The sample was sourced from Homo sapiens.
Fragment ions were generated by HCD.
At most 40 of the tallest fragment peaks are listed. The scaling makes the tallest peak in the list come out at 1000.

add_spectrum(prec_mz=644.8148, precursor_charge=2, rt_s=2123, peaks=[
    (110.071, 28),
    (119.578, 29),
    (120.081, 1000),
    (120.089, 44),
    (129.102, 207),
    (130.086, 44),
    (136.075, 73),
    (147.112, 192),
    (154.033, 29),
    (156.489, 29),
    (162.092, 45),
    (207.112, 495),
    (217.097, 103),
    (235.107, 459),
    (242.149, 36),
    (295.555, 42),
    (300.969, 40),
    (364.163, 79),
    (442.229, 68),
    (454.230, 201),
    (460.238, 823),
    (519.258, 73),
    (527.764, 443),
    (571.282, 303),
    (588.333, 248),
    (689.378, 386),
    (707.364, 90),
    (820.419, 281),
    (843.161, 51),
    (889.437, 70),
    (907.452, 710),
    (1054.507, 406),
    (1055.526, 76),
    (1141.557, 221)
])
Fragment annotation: {"147.112": "y1", "460.238": "y4", "588.333": "y5", "689.378": "y6", "820.419": "y7", "907.452": "y8", "454.230": "y8 2+", "527.764": "y9 2+", "1141.557": "y10", "571.282": "y10 2+", "235.107": "b2", "129.102": "y1-H2O", "130.086": "y1-NH3", "442.229": "y4-H2O", "889.437": "y8-H2O", "217.097": "b2-H2O", "364.163": "b3-H2O", "207.112": "a2", "120.081": "immonium F"}
Best candidate: FSFSMTKPSEK
Certainty: 99%
Alternative assignments: none in contention
Formula: C58H89N13O18S | Monoisotopic mass: 1287.6169 Da | Precursor mass error: -1.5 ppm | Matched intensity: 85% | Source protein: Nuclear pore complex protein Nup153 (NUP153, P49790) | Precursor neutral mass: 1287.615 Da | Stretches of unproven order: P8-E10